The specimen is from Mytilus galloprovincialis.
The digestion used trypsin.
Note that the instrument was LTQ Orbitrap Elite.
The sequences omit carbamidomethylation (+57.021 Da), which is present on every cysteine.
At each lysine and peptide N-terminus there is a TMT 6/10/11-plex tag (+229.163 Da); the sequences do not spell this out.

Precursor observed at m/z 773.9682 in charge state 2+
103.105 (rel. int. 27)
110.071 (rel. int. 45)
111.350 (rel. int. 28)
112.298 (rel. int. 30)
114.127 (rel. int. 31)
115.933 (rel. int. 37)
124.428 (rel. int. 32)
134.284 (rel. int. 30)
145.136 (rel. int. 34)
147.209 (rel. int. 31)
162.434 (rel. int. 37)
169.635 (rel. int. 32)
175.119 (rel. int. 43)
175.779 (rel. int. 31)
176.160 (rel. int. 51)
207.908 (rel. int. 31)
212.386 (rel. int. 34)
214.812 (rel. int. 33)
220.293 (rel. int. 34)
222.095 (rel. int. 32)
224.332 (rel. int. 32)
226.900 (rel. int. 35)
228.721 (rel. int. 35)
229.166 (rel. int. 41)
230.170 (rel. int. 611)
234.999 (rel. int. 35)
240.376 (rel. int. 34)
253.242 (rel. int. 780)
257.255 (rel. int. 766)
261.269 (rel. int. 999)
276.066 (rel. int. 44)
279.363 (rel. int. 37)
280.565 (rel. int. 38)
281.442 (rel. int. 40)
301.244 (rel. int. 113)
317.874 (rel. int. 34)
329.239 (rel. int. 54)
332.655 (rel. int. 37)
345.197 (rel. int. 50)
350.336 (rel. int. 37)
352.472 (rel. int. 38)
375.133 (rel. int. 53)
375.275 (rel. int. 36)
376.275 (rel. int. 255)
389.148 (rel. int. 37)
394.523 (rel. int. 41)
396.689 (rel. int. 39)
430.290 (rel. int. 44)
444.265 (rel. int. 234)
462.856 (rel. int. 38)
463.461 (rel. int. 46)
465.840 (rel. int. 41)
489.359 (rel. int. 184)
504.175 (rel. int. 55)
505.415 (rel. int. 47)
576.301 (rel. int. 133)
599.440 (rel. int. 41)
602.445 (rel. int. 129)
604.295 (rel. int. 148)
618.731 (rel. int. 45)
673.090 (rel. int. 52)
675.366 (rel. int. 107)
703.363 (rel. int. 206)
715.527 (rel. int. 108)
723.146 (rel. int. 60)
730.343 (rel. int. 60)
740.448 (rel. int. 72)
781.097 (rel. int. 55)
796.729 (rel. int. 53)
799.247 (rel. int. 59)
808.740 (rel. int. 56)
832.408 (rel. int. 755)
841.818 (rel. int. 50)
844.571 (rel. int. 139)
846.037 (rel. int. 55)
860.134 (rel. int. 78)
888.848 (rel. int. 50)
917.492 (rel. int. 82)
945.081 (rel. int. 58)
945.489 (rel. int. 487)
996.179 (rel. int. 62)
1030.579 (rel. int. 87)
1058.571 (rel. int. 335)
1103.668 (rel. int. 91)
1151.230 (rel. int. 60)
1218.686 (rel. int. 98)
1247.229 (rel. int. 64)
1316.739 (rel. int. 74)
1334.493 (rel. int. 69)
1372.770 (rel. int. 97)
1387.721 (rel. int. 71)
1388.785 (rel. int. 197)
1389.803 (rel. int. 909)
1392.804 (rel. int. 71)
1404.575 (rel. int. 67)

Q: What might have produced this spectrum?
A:
- VDCVELLLK | firm, 99%

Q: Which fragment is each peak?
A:
376.275 y1
489.359 y2
602.445 y3
715.527 y4
844.571 y5
1103.668 y7
1218.686 y8
329.239 b1
444.265 b2
604.295 b3
703.363 b4
832.408 b5
945.489 b6
1058.571 b7
301.244 a1
576.301 a3
675.366 a4
917.492 a6
1030.579 a7
375.133 internal DCV
389.148 internal CVE
504.175 internal DCVE
230.170 tag ion

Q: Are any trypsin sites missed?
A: It has none.

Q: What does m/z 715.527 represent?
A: At m/z 715.527 the ion is y4, which denotes the last 4 residues (LLLK), charge 1+.

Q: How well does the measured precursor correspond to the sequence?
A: The m/z calculates to 773.9676, so the error is +0.8 ppm.